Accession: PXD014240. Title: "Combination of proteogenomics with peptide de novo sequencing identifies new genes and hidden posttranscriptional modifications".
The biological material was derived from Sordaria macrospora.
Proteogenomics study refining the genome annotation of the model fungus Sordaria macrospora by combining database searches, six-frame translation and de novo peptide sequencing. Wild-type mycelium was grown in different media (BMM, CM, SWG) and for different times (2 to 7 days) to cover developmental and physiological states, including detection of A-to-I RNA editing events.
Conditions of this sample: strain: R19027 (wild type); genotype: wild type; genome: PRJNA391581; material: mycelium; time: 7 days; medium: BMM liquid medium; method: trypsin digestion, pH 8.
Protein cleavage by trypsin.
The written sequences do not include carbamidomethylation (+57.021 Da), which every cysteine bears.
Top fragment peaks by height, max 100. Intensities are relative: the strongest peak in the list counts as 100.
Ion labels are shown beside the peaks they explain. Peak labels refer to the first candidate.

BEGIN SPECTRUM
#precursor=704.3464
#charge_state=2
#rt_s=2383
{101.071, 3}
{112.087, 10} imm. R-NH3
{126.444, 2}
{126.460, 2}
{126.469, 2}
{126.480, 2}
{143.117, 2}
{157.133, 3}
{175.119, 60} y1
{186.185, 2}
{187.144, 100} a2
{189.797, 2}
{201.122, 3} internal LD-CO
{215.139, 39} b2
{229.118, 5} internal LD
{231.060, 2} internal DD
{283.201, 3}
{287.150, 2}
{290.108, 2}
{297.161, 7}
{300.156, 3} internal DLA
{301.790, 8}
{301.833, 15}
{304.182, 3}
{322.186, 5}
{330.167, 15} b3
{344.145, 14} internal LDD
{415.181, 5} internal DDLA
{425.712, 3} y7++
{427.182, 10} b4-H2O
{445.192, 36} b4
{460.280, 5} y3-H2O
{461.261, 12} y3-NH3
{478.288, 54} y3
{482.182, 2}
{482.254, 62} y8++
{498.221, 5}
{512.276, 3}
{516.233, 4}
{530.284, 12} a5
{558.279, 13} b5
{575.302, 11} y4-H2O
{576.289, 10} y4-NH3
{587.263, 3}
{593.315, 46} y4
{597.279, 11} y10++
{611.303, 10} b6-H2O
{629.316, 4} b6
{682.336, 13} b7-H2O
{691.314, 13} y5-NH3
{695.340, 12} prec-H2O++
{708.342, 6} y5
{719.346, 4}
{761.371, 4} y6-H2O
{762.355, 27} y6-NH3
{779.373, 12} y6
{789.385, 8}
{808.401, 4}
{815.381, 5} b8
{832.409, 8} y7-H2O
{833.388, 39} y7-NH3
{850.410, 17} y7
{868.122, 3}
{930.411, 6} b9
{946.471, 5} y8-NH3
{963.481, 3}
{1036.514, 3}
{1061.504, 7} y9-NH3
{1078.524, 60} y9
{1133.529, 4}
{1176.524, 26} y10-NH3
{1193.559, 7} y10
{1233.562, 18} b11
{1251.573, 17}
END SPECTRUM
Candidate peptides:
#1 TLDDLAADDFRR, probability 99%
Modified residues: none | Molecular formula: C59H94N18O22 | Theoretical neutral mass: 1406.6790 Da | Precursor neutral mass: 1406.678 Da